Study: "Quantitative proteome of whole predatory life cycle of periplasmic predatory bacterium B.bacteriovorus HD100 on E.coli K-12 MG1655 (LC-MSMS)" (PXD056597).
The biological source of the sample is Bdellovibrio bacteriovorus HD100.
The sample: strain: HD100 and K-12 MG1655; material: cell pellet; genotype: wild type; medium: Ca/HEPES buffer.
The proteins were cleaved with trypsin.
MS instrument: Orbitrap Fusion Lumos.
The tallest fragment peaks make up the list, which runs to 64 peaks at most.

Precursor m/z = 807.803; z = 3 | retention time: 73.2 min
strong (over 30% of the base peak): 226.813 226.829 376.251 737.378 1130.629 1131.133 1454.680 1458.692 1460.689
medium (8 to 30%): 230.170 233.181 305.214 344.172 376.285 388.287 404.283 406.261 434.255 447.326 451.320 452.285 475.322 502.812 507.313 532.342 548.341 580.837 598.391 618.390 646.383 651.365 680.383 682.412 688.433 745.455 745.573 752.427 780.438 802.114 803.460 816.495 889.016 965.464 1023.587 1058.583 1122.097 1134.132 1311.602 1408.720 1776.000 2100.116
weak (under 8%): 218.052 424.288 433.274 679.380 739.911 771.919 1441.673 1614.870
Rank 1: [+304.2071]-AVGNPSLDK[+304.2071]DAFFK[+304.2071]
Posterior probability: 0.99
Elemental formula: C93[13C]21H180N20[15N]6O30
Monoisotopic mass: 2420.3885 Da
Protein match: Basal-body rod modification protein FlgD (flgD, Q6MHY7)
Neutral mass: 2420.387 Da
Order taken from the database: P5-D8, K9-D10
Peaks accounted for: y1 at 451.320 | y2 at 598.391 | y3 at 745.455 | y4 at 816.495 | y6(2+) at 682.412 | y10 at 1776.000 | y13(2+) at 1023.587 | b1 at 376.251 | b2 at 475.322 | b3 at 532.342 | b4 at 646.383 | b8 at 1058.583 | b10(2+) at 803.460 | a2 at 447.326 | a4 at 618.390 | whole tag at 305.214